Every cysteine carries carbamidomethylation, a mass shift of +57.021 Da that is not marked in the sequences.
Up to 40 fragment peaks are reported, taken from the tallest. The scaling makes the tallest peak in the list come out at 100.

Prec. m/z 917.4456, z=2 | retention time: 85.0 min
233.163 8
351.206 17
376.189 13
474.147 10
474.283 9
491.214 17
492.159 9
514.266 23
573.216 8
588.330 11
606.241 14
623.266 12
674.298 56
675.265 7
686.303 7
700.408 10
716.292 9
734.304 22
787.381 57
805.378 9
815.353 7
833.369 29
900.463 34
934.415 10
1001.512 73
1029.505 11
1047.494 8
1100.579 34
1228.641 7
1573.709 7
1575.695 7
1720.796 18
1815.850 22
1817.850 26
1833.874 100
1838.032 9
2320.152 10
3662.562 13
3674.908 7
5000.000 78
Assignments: 351.206 is y(3) | 514.266 is y(4) | 674.298 is y(5) | 787.381 is y(6) | 900.463 is y(7) | 1001.512 is y(8) | 1100.579 is y(9) | 1228.641 is y(10) | 1573.709 is y(13) | 1720.796 is y(14) | 376.189 is b(3) | 491.214 is b(4) | 606.241 is b(5) | 734.304 is b(6) | 833.369 is b(7) | 934.415 is b(8) | 1047.494 is b(9) | 716.292 is b(6)-18 | 815.353 is b(7)-18 | 233.163 is a(2) | 805.378 is a(7) | 1833.874 is precursor | 474.147 is internal DDDQ
Ranked matches:
1) LFDDDQVTLLCYGFK: almost certain
Formula: C84H124N18O26S
Share of listed intensity explained: 69%
Order taken from the database: G13-K15

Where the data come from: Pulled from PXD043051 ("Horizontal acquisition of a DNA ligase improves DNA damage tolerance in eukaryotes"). The sample was taken from Adineta vaga. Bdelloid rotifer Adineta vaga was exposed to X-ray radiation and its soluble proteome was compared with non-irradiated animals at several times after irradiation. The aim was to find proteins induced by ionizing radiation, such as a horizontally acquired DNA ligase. The peptides result from digestion with trypsin. The peptides were measured on timsTOF Pro.